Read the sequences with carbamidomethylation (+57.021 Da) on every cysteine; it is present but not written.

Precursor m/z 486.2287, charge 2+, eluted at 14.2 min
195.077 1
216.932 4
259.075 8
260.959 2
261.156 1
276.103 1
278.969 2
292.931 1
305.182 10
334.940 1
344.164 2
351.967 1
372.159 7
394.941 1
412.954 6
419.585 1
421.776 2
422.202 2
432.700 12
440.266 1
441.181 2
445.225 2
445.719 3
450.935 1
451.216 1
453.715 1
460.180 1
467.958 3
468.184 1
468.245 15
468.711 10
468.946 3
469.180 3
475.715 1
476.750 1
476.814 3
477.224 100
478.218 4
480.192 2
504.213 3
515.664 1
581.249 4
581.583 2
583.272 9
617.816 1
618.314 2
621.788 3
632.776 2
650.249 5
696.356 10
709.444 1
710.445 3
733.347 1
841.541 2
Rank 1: QM[+15.9949]LDYGTK - firm
Mods: oxidation on M2; Monoisotopic mass: 970.4430 Da; Mass error: -0.1 ppm; Share of listed intensity explained: 62%; Source protein: Succinate--CoA ligase [ADP-forming] subunit alpha (sucD, P66866); Position in protein: 27-34
Assigned peaks:
305.182: y3
468.245: y4
583.272: y5
696.356: y6
422.202: y7++
276.103: b2
504.213: b4
451.216: y4-NH3
259.075: b2-NH3
372.159: b3-NH3
650.249: b5-NH3
477.224: precursor-H2O++

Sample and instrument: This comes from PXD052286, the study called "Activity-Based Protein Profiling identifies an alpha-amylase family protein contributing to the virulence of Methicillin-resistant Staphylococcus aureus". Taxonomy: Staphylococcus aureus. Experimental condition: strain: USA300 JE2; material: cells; medium: tryptic soy agar with 100 mM MgCl2; time: 24 h growth; extract: streptavidin enrichment of probe-labelled proteins. The proteins had been digested by trypsin. The peptide ions were fragmented by CID; the mass spectrometer was LTQ Orbitrap.